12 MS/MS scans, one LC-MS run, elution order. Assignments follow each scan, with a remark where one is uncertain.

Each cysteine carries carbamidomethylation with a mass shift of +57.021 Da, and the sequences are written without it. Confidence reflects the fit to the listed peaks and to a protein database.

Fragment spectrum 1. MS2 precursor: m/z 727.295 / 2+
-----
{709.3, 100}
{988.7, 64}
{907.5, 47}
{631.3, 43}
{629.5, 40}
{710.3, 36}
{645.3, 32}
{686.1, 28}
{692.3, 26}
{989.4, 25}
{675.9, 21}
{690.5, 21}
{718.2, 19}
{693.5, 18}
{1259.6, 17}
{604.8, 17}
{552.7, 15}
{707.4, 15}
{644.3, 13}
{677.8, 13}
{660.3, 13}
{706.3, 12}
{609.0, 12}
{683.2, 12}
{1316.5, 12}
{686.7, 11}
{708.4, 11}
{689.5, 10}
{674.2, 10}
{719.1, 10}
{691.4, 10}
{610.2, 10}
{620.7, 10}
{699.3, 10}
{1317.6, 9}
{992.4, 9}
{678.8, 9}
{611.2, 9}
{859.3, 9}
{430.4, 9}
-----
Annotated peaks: {"precursor-H2O(2+)": 718.2, "y11": 1259.6, "y12": 1316.5, "y12 13C": 1317.6, "b9": 992.4, "b8-H2O": 859.3}
Best hit: HGSDSETYDTEGR [90%]
Matched intensity: 9%; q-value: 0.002; Precursor neutral mass: 1452.575 Da

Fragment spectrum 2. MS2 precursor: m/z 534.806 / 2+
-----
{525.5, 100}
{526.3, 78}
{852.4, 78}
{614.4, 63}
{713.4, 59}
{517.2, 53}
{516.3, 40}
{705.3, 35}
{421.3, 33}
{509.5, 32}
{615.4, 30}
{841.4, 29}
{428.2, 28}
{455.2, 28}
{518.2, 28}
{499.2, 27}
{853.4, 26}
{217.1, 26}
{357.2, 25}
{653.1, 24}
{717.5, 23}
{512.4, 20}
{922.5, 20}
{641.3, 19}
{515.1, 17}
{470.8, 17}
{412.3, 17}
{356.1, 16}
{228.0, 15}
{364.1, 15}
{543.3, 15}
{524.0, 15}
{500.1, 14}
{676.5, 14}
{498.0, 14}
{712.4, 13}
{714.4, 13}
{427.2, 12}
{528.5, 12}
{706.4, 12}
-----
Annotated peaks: {"precursor-H2O(2+)": 525.5, "y6": 614.4, "y7": 713.4, "y8(2+)": 421.3, "y6 13C": 615.4, "y8": 841.4, "y4": 428.2, "b5": 455.2, "y10(2+)": 499.2, "y3": 357.2, "b10": 922.5, "b7": 641.3, "y9(2+)": 470.8, "b4": 356.1, "b3": 228.0, "y5": 543.3, "b8": 712.4, "y7 13C": 714.4}
Best hit: AGVQVADAPIK [99%]
Matched intensity: 48%; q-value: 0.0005; Precursor neutral mass: 1067.597 Da

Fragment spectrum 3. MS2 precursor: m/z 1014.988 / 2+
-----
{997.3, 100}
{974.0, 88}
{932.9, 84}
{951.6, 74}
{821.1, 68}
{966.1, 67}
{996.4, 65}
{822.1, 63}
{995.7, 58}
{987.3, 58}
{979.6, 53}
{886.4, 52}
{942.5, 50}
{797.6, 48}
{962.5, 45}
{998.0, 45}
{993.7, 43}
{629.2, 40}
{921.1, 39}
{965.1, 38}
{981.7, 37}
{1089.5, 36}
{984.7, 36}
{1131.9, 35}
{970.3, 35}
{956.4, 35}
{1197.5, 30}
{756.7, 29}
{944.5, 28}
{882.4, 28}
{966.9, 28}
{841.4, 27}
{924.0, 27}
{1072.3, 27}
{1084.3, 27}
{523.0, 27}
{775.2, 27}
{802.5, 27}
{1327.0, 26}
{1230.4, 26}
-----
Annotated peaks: {"y18(2+)": 886.4, "y11": 1089.5, "a8": 841.4, "y16(2+)": 802.5}
Best hit: KEPAEGQEAEVAAAATEEAK [60%] or another sequence or form [40%]
Precursor neutral mass: 2027.961 Da

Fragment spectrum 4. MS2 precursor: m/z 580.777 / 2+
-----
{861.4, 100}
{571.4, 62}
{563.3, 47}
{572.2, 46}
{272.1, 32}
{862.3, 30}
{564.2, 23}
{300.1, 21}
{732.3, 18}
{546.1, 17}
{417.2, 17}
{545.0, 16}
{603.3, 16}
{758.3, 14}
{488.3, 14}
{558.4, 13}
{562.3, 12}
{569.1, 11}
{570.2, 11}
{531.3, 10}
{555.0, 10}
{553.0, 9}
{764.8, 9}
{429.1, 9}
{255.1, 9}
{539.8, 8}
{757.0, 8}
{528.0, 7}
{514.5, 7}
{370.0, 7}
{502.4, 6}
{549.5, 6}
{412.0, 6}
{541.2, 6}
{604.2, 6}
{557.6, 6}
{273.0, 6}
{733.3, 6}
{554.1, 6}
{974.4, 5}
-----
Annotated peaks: {"y7": 861.4, "precursor-H2O(2+)": 571.4, "a2": 272.1, "y7 13C": 862.3, "b2": 300.1, "y6": 732.3, "y4": 417.2, "y5": 603.3, "b4": 558.4, "b3": 429.1, "b4-NH3": 541.2, "y5 13C": 604.2, "y6 13C": 733.3, "y8": 974.4}
Best hit: WIEEWNAGR [99%]
Matched intensity: 51%; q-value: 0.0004; Precursor neutral mass: 1159.539 Da

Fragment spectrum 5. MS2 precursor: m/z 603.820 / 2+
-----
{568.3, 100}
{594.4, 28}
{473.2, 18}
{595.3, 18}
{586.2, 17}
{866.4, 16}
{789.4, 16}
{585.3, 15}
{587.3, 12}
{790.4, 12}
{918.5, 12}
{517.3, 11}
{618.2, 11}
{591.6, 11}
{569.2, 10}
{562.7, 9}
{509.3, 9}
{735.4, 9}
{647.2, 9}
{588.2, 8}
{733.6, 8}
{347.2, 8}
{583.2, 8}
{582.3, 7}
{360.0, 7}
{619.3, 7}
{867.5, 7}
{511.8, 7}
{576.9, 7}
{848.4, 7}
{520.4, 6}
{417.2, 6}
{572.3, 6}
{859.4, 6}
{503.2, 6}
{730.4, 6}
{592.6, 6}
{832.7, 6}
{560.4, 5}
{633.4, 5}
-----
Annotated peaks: {"y9 or b10": 789.4, "y3": 347.2, "y10-NH3": 859.4}
Best hit: TSAASGGSIGAISK [90%]
Matched intensity: 6%; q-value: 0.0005; Precursor neutral mass: 1205.625 Da

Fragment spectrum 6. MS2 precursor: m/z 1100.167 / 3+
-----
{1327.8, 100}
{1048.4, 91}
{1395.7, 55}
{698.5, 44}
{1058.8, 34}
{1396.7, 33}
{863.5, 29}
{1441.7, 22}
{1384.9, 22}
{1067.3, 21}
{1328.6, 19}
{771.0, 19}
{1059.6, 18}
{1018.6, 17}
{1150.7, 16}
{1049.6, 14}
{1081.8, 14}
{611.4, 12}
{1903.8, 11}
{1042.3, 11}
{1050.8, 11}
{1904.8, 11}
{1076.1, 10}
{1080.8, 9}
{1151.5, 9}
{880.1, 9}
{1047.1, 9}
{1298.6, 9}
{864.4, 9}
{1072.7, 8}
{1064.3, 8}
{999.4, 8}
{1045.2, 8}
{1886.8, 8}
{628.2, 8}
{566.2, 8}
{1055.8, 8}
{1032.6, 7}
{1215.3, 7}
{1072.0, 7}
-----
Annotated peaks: {"y22(2+)": 1327.8, "y26(3+)": 1048.4, "y12": 1395.7, "y12(2+)": 698.5, "y12 13C": 1396.7, "y8": 863.5, "y24(2+)": 1441.7, "y23(2+)": 1384.9, "y27(3+)": 1067.3, "b13(2+)": 771.0, "y17(2+)": 1018.6, "y19(2+)": 1150.7, "b16": 1903.8, "b16 13C": 1904.8, "y15(2+)": 880.1, "y11": 1298.6, "y8 13C": 864.4, "b9": 999.4, "b16-NH3": 1886.8, "b6-NH3": 628.2, "y5": 566.2, "y20(2+)": 1215.3}
Best hit: VGPYNNPQETYNYYSLPFCQPAENPAHK [90%]
Matched intensity: 72%; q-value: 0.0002; Precursor neutral mass: 3297.479 Da

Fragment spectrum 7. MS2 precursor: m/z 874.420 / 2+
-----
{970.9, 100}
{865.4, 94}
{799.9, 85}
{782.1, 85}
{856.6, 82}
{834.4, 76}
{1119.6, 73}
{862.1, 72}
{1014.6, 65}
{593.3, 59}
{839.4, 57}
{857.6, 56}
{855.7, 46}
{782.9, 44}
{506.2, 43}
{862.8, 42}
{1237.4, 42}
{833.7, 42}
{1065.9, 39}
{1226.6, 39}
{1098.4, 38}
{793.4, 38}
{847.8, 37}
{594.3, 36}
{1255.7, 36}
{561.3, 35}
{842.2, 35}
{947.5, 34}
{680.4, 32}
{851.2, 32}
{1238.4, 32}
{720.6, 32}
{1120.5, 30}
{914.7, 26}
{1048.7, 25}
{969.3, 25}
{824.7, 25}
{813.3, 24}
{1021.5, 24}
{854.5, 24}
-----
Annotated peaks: {"precursor-H2O(2+)": 865.4, "y6": 834.4, "y9": 1119.6, "y4": 561.3, "y7": 947.5, "y9 13C": 1120.5, "b10": 914.7}
Best hit: LASGGNEGDICIWDLK [90%]
Matched intensity: 20%; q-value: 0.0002; Precursor neutral mass: 1746.825 Da

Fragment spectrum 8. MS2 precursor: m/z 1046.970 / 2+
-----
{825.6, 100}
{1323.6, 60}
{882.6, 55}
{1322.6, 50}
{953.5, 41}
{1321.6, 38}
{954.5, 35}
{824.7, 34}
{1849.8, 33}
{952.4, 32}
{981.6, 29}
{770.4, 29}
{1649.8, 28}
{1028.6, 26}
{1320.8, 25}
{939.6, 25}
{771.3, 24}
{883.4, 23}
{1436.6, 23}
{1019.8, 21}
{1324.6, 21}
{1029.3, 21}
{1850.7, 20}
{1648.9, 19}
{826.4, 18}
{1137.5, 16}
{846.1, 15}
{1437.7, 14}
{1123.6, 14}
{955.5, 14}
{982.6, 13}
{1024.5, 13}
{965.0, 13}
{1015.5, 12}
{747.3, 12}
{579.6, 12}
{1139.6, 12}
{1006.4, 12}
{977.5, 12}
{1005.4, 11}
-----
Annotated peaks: {"y12": 1323.6, "b17": 1849.8, "b7": 770.4, "y13": 1436.6, "y12 13C": 1324.6, "b17 13C": 1850.7, "y10": 1137.5, "y13 13C": 1437.7, "y7": 747.3, "y9": 977.5}
Best hit: VENQDAIDACMVGM[+15.9949]LADPK [85%] or another sequence or form [15%]
Matched intensity: 23%; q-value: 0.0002; Precursor neutral mass: 2091.925 Da

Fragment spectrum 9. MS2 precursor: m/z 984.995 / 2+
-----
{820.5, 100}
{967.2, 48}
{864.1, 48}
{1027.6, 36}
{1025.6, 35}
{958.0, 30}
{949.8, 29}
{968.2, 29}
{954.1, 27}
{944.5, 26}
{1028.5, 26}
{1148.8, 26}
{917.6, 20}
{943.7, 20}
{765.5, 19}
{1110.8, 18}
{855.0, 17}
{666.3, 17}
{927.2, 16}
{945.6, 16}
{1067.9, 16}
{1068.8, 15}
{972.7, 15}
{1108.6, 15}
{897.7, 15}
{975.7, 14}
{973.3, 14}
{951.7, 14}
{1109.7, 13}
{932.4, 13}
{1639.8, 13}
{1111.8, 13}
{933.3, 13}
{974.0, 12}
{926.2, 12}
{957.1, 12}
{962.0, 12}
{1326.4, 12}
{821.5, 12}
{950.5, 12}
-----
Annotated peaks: {"y15(2+)": 820.5, "y16(2+)": 864.1, "y9": 1025.6, "b9": 944.5, "y7": 765.5, "y6": 666.3, "b9 13C": 945.6, "y15": 1639.8}
Best hit: ELSPSSDEVFIVTSSLMK [90%]
Matched intensity: 31%; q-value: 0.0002; Precursor neutral mass: 1967.975 Da

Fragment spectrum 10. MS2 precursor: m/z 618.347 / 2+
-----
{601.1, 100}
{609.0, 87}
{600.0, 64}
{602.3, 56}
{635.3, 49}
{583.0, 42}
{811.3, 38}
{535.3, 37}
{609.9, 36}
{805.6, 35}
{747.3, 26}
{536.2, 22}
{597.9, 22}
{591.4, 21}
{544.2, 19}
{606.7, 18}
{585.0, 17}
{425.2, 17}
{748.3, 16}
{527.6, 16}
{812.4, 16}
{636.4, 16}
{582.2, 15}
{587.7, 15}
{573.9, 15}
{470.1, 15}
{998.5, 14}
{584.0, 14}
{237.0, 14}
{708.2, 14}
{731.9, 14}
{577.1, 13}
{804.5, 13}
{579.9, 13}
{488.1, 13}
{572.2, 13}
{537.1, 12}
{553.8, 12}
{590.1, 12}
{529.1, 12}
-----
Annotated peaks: {"y5": 601.1, "precursor-H2O(2+)": 609.0, "b6": 635.3, "y7": 811.3, "b4": 425.2, "y7 13C": 812.4, "b6 13C": 636.4}
Best hit: TLPLPLPLQED [55%] or TLPLPLLPQED [5%] or another sequence or form [40%]
Precursor neutral mass: 1234.679 Da

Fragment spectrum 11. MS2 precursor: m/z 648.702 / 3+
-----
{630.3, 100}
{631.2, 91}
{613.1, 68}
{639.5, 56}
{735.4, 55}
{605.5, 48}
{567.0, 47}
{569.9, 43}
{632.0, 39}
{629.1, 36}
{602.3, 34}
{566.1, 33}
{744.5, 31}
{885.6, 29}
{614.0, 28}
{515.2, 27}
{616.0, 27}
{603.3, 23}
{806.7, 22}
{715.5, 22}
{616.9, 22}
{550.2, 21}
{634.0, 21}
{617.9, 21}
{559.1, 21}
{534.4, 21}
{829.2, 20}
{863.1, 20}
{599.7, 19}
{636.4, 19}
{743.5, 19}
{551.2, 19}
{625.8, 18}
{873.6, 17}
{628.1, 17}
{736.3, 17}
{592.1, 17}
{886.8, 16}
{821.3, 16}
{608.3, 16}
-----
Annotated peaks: {"y7": 735.4, "b14(2+)": 605.5, "b13(2+)": 569.9, "b20(2+)": 885.6, "y5": 515.2, "b16(2+)": 715.5, "b15(2+)": 634.0, "b12(2+)": 534.4, "b19(2+)": 829.2, "y7 13C": 736.3}
Best hit: TAAELAVAVAAVAAGYGIGLR [60%] or another sequence or form [40%]
Precursor neutral mass: 1943.084 Da

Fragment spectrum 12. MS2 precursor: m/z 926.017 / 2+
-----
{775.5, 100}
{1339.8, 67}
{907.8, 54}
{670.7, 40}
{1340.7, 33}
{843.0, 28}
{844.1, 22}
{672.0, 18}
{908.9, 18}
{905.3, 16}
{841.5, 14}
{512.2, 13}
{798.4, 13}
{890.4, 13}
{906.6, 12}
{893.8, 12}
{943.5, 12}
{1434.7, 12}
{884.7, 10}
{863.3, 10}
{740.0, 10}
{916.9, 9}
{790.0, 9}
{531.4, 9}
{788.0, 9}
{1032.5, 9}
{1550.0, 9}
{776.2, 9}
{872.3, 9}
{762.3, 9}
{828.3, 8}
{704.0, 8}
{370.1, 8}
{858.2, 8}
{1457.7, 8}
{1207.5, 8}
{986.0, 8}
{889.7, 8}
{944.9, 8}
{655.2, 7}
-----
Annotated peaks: {"y14(2+)": 775.5, "y12": 1339.8, "y12(2+)": 670.7, "y12 13C": 1340.7, "b5": 512.2, "b9-H2O": 890.4, "y8": 943.5, "precursor-H2O(2+)": 916.9, "y5": 531.4, "y14": 1550.0, "b11": 1207.5}
Best hit: DGEPLPEGLLWLLLTGK [90%]
Matched intensity: 46%; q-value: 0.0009; Precursor neutral mass: 1850.019 Da

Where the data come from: The peptides result from digestion with trypsin. Fragmentation type: CID. Expect fragment mass errors of up to 0.5 m/z.